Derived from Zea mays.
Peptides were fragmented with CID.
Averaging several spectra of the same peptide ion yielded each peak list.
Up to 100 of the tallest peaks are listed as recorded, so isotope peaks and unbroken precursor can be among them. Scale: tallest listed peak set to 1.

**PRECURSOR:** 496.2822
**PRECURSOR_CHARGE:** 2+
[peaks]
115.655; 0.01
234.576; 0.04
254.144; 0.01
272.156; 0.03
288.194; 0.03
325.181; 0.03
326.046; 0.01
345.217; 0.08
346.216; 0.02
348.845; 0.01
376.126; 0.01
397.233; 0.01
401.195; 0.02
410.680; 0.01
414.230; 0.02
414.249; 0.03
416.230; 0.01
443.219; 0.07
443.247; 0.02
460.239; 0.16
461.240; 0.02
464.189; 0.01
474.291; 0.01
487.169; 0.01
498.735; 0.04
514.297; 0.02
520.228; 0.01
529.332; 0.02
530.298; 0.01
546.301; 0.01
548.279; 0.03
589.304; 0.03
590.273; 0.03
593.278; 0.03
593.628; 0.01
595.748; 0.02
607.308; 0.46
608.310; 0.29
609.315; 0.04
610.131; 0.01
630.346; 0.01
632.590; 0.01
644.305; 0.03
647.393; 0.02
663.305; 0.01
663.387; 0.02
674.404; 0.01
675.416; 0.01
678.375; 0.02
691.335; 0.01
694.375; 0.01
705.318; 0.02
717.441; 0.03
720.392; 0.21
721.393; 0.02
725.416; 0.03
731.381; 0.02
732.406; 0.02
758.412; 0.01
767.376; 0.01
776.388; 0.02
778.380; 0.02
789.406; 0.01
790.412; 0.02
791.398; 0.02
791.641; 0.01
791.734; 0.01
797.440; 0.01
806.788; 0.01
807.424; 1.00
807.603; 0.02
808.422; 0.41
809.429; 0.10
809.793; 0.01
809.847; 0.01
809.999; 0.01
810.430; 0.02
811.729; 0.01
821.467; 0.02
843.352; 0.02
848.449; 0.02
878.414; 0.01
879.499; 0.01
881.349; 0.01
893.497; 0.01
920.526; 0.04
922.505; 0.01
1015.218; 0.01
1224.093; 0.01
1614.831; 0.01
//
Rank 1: ALSLFN(deam)GLR
How sure: 99%
PTMs: deamidation on N6 | Formula: C45H74N12O13 | Matched intensity: 74% | Backbone bonds with an ion: 7 of 8
Fragment ions:
288.194 → y2
345.217 → y3
460.239 → y4
607.308 → y5
720.392 → y6
807.424 → y7
920.526 → y8
272.156 → b3
443.219 → y4-17
590.273 → y5-17
789.406 → y7-18
790.412 → y7-17
254.144 → b3-18
514.297 → b5-18
346.216 → y3 13C
461.240 → y4 13C
608.310 → y5 13C
609.315 → y5 13C2
721.393 → y6 13C
808.422 → y7 13C
809.429 → y7 13C2